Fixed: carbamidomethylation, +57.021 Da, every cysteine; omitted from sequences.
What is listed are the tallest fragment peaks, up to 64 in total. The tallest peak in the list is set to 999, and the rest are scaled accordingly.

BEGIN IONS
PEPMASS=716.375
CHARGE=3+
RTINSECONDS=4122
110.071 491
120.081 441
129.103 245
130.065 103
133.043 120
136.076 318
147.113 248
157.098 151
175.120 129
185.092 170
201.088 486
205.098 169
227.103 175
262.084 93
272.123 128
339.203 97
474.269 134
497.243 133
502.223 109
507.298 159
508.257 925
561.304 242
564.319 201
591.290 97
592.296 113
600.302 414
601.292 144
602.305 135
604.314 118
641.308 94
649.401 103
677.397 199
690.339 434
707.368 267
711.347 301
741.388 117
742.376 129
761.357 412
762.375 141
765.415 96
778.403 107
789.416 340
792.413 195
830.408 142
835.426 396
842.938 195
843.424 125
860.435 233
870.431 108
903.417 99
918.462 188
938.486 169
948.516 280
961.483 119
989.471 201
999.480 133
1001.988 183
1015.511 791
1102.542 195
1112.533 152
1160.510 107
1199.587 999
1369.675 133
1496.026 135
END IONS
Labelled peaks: y1 +R (175.12), y4 +GLE (474.27), y5 +S (561.30), y6 +E (690.34), y7 +V (789.42), y8 +E (918.46), y9 +P (1015.51), y9++ (508.26), y10 +S (1102.54), y11 +P (1199.59), y11++ (600.30), y13 +GL (1369.68), y19++ (938.49), b2 +AE (201.09), b3 +A (272.12), b6 +PAG (497.24), b9 +PAL (778.40), b10 +G (835.43), b11 +L (948.52), y11-H2O++ (591.29), int PS-CO (157.10), int PS (185.09), int PE (227.10), int GPAL (339.20), int PAGPAL (507.30)
Suggested sequence: AEAPAGPALGLPSPEVESGLER
Estimated confidence: secure
Modifications: none
Chemical formula: C93H151N25O33
Calculated monoisotopic mass: 2146.0906 Da
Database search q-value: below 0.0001
Species: Mus musculus
Stretches of unproven order: A1-E2, P4-G6, P7-L9, G19-E21

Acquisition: Taxon: Mus musculus. Experimental condition: material: primary myoblasts; genotype: floxed control (Tnf flox); time: 2 days differentiation; extract: nuclear protein fraction. Digestion protease: trypsin. The mass spectrometer used was Orbitrap Exploris 480, with HCD as the fragmentation method.